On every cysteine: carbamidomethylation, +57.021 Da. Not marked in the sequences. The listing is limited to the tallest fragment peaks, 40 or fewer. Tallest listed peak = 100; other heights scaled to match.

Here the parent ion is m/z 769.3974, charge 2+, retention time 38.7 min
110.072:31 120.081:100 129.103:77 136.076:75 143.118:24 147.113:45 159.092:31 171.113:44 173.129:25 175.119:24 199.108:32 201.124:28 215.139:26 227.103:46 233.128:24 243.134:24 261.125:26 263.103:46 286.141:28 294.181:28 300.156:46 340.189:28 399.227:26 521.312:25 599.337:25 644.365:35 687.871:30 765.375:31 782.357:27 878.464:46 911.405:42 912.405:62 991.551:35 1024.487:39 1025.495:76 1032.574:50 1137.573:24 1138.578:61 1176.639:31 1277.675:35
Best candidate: YPTGQLIEDVGAFK
ID confidence: 0.99
Modified residues: none
Precursor error: -1.4 ppm
Intensity explained: 39%
Protein match: A-factor-processing enzyme (STE23, Q06010)
Protein positions: 984-997
Species: Saccharomyces cerevisiae
Measured neutral mass: 1536.780 Da
Peak assignments: [(120.08, "Imm-F"), (129.10, "y1-H2O"), (136.08, "Imm-Y"), (878.46, "y8"), (147.11, "y1"), (1277.68, "y12"), (991.55, "y9"), (765.38, "y7"), (1176.64, "y11"), (687.87, "y13^2"), (294.18, "y2"), (261.13, "b2"), (521.31, "y5"), (233.13, "a2")]

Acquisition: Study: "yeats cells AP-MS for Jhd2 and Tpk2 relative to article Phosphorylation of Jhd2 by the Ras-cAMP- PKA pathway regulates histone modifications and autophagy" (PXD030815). Species: Saccharomyces cerevisiae. Sample conditions: material: affinity-purified protein complexes from cell lysate; medium: YPD rich medium; time: grown to OD600 1.0; extract: anti-FLAG or IgG bead affinity purification, on-bead trypsin digest. Protein digestion was performed with trypsin. The peptide ions were fragmented by HCD; the mass spectrometer was Q Exactive HF.